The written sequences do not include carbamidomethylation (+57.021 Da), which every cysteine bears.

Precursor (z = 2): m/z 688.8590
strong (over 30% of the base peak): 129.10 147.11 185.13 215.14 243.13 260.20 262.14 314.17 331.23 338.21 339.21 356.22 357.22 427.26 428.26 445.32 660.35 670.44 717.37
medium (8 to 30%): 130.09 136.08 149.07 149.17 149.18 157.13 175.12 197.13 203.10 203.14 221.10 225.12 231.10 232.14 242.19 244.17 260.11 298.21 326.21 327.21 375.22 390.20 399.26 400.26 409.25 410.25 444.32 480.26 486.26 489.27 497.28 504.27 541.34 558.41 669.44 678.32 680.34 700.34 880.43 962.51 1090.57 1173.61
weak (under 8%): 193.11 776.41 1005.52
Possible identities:
- RLFNADYPPQR, 0.90
Mods: none | Elemental formula: C62H93N19O17 | Calculated monoisotopic mass: 1375.6997 Da | Precursor mass error: +2.7 ppm | Share of listed intensity explained: 12% | Cleavages seen: 3 of 10 | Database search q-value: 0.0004 | Protein: Uncharacterized protein (HMPREF0397_0245, D5RAL0) | Position in protein: 122-132 | Precursor neutral mass: 1375.703 Da
Matched peaks: 136.08: Imm-Y; 175.12: y1; 480.26: y4-17; 497.28: y4; 660.35: y5; 680.34: precursor-17(2+); 700.34: b6-17; 717.37: b6; 880.43: b7
Probable second peptide in the scan: MQITQSSIVNEK/2 at m/z 689.36, with 147.11: y1; 260.11: b2; 390.20: y3; 489.27: y4; 776.41: y7; 1005.52: y9

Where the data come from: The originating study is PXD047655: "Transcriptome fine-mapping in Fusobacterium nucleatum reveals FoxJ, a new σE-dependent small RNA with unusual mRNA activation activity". organism=Fusobacterium nucleatum subsp. nucleatum ATCC 23726. Conditions of this sample: strain: ATCC 23726; material: cells; genome: NZ_CP028109.1. Enzyme used for proteolysis: trypsin. Mass spectrometer: Orbitrap Fusion. Fragmentation method: HCD.